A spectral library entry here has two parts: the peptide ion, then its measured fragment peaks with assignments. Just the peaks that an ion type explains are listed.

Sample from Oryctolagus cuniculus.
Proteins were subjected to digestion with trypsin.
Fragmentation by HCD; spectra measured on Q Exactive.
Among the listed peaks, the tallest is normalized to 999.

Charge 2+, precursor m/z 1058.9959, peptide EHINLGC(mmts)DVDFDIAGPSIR
110.072 325 immonium H
175.119 159 y_1+
223.155 48 int. HI-CO
228.134 64 int. IN
239.113 100 a_2+
249.098 648 b_2-H2O+
251.150 59 int. HI
267.108 999 b_2+
288.203 51 y_2+
362.182 80 b_3-H2O+
380.191 231 b_3+
455.261 40 y_4-NH3+
472.287 50 y_4+
476.225 70 b_4-H2O+
494.235 95 b_4+
512.281 76 y_5-NH3+
529.309 125 y_5+
600.347 85 y_6+
713.430 301 y_7+
975.524 154 y_9+
1090.554 42 y_10+
1189.614 66 y_11+
1510.658 69 y_14+
1511.661 76 y_14+ isotope
1623.748 52 y_15+
1737.788 62 y_16+
Assignment confidence: 99%

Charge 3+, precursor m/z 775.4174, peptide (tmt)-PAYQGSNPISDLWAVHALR
110.071 999 immonium H
136.076 407 immonium Y
159.091 620 immonium W
183.149 683 int. PI-CO
211.143 370 int. PI
230.170 545 tag ion
359.241 358 y_3+
496.301 406 y_4+
561.322 417 b_3+
595.367 436 y_5+
666.402 952 y_6+
746.403 639 b_5+
815.423 387 b_6-H2O+
833.431 489 b_6+
852.484 800 y_7+
947.472 928 b_7+
1167.621 691 y_10+
Assignment confidence: 99%

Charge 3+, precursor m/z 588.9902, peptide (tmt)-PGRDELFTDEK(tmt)
102.055 176 immonium E
120.081 955 immonium F
217.081 108 int. TD
230.170 999 tag ion
328.190 443 b_4++
376.276 398 y_1+
392.710 453 b_5++
449.253 89 b_6++
487.308 106 y_2-H2O+
505.318 777 y_2+
522.788 116 b_7++
583.319 124 precursor-NH3+++
620.344 369 y_3+
630.826 378 b_9++
638.345 240 b_4-NH3+
655.368 74 b_4+
721.393 473 y_4+
767.387 425 b_5-NH3+
784.414 125 b_5+
868.461 200 y_5+
880.469 204 b_6-NH3+
897.498 87 b_6+
981.544 76 y_6+
1260.635 115 b_9+
Assignment confidence: 99%

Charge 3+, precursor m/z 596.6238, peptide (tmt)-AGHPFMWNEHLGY
110.072 999 immonium H
136.076 59 immonium Y
159.092 42 immonium W
182.081 47 y_1+
230.170 110 tag ion
239.102 56 y_2+
245.128 90 y_4++
248.148 111 b_3++
251.150 46 int. HL
267.109 46 int. EH
273.212 47 a_1+
296.673 48 b_4++
301.207 66 b_1+
358.228 271 b_2+
370.208 82 b_5++
376.169 37 int. PFM
381.150 41 int. NEH
435.727 111 b_6++
467.293 291 a_3+
495.287 490 b_3+
585.788 66 b_8++
650.312 38 b_9++
1032.423 34 y_8-NH3+
Assignment confidence: 99%